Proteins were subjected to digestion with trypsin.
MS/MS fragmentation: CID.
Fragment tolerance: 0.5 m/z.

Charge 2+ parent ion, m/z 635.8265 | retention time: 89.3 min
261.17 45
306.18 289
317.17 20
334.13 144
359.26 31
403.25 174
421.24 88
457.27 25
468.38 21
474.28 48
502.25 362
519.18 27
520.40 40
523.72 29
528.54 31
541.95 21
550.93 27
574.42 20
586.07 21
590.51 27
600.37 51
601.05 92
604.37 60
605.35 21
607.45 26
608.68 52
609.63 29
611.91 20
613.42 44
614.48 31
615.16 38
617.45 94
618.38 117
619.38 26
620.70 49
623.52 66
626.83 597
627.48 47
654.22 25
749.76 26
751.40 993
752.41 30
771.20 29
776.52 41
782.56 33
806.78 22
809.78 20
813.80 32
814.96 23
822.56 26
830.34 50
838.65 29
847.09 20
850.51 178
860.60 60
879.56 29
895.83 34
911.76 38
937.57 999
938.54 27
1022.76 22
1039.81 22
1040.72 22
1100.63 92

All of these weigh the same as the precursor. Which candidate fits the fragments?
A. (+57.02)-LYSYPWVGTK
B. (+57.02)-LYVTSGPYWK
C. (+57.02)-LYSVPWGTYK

C fits best. Matched ions (b and y): 7 for A, 6 for B and 12 for C.

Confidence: 0.85
Labelled peaks: a2 306.18 | b2 334.13 | b3-H2O 403.25 | b3 421.24 | y4 468.38 | b4-H2O 502.25 | b4 520.40 | b5 617.45 | precursor-H2O 2+ 626.83 | y6 751.40 | y6 isotope 752.41 | y7 850.51 | b7 860.60 | y8 937.57 | y8 isotope 938.54 | y9 1100.63